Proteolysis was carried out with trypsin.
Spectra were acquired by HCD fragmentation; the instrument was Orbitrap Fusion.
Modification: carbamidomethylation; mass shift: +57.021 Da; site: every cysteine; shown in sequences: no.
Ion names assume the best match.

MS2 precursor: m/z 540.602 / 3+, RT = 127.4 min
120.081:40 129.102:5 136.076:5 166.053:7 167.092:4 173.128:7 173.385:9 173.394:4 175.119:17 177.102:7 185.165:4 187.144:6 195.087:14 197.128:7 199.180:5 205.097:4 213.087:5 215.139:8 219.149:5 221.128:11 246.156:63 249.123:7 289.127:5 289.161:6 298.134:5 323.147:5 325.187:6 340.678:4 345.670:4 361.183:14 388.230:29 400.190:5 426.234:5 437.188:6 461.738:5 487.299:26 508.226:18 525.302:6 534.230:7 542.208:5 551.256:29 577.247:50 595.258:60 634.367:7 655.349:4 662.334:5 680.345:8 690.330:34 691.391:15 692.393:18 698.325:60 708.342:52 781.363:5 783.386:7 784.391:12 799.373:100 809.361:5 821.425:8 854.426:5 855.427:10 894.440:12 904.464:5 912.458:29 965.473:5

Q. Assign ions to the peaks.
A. 175.119 [y1 +R], 246.156 [y2 +A], 361.183 [y3 +D], 551.256 [y4 +W(+3.99)], 698.325 [y5 +F], 799.373 [y6 +T], 400.190 [y6++], 912.458 [y7 +L], 195.087 [b2 +GH], 323.147 [b4 +GA], 437.188 [b6 +GG], 508.226 [b7 +A], 595.258 [b8 +S], 298.134 [b8++], 708.342 [b9 +I], 821.425 [b10 +L], 461.738 [b11++ +T], 534.230 [y4-NH3], 781.363 [y6-H2O], 894.440 [y7-H2O], 577.247 [b8-H2O], 289.127 [b8-H2O++], 690.330 [b9-H2O], 345.670 [b9-H2O++], 904.464 [b11-H2O], 167.092 [a2], 680.345 [a9], 187.144 [int. LT-CO], 197.128 [int. LT-H2O], 215.139 [int. LT], 221.128 [int. TF-CO], 249.123 [int. TF], 120.081 [imm F]

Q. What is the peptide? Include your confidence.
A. GHGAGGASILTFW(+3.99)DAR (90%)

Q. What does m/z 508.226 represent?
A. For m/z 508.226, the assignment is b7: the first 7 residues (GHGAGGA), charge 1+.